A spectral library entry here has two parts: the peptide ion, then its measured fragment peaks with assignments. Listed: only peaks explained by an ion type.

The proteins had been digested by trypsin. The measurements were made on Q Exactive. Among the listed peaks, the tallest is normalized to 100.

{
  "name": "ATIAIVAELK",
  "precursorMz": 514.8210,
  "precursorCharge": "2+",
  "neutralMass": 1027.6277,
  "moz": [72.08,74.06,84.04,84.08,86.10,129.10,130.09,143.12,145.10,147.11,155.08,157.13,171.11,173.09,185.13,185.16,187.14,197.13,201.09,213.16,215.14,243.13,260.20,268.16,284.20,286.18,298.21,300.15,314.17,339.20,355.23,357.21,371.23,389.24,413.24,460.28,559.34,672.43,743.46],
  "intensity": [14,4,1,5,100,5,3,2,15,6,5,9,5,15,14,4,11,3,4,3,3,1,12,20,6,8,3,7,3,1,1,6,4,4,5,12,13,16,16],
  "ion": ["imm. V","imm. T","imm. E-H2O","imm. K-NH3","imm. L/I","y1-H2O+","y1-NH3+","VA-CO internal","a2+","y1+","b2-H2O+","IA-CO internal","VA internal","b2+","IA internal","IV-CO internal","TI-CO internal","TI-H2O internal","AE internal","IV internal","TI internal","EL internal","y2+","b3-H2O+","AIV internal","b3+","IAI internal","VAE internal","AEL internal","b4-H2O+","AIVA internal","b4+","y3-H2O+","y3+","IVAE internal","y4+","y5+","y6+","y7+"]
}
Est. probability: 99%

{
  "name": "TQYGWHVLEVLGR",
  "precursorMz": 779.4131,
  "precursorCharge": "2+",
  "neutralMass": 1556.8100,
  "moz": [110.07,136.08,143.12,159.09,171.11,175.12,185.16,202.12,209.14,212.10,213.16,230.11,232.14,237.13,328.20,345.22,381.17,393.18,407.17,444.29,450.20,461.78,544.23,554.82,573.33,583.32,664.86,686.42,719.88,720.38,770.40,773.33,785.49,872.41,922.55,1114.53,1165.65,1328.71],
  "intensity": [19,13,4,15,12,22,5,5,4,12,9,100,15,8,5,18,9,13,5,29,10,23,4,4,29,16,36,77,12,9,9,21,76,14,95,9,55,51],
  "ion": ["imm. H","imm. Y","LG-CO internal","imm. W","LG internal","y1+","VL-CO internal","a2+","HV-CO internal","b2-H2O+","VL internal","b2+","y2+","HV internal","y3-NH3+","y3+","GWH internal","b3+","YGW internal","y4+","b4+","y8++","YGWH internal","y9++","y5+","y10++","y11++","y6+","y12-H2O++","y12-NH3++","precursor-H2O++","b6+","y7+","b7+","y8+","b9+","y10+","y11+"]
}
Est. probability: 99%